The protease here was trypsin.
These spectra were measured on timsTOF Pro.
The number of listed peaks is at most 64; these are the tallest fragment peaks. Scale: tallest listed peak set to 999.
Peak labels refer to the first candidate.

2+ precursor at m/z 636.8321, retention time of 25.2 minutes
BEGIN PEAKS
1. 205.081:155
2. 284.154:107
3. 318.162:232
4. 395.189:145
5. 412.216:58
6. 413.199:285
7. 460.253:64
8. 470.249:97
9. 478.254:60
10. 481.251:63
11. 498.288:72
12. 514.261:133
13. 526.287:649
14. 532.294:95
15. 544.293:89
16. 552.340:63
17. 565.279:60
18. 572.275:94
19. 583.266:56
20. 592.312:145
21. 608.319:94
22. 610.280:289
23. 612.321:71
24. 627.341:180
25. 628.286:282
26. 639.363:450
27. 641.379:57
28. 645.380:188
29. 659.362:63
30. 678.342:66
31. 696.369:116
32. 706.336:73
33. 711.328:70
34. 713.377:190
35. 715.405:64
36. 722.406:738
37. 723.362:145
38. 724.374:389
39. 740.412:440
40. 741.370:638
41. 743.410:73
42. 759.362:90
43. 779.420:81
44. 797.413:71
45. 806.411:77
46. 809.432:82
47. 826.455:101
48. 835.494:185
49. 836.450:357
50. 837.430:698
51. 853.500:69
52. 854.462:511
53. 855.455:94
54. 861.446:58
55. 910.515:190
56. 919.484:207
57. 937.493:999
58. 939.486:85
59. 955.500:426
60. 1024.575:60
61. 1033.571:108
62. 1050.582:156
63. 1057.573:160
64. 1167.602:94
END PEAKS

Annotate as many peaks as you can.
205.081 = y2+, 318.162 = y3+, 532.294 = y5+, 645.380 = y6+, 861.446 = y8+, 1057.573 = y10+, 412.216 = b4+, 628.286 = b6+, 741.370 = b7+, 854.462 = b8+, 955.500 = b9+, 395.189 = b4-NH3+, 610.280 = b6-H2O+, 723.362 = b7-H2O+, 836.450 = b8-H2O+, 837.430 = b8-NH3+, 937.493 = b9-H2O+, 1050.582 = b10-H2O+, 713.377 = a7+, 826.455 = a8+, 413.199 = internal PVSE, 526.287 = internal PVSEL, 639.363 = internal PVSELI

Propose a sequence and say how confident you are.
1. NTPVSELITLGE | 0.99

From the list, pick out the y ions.
y2, y3, y5, y6, y8 and y10.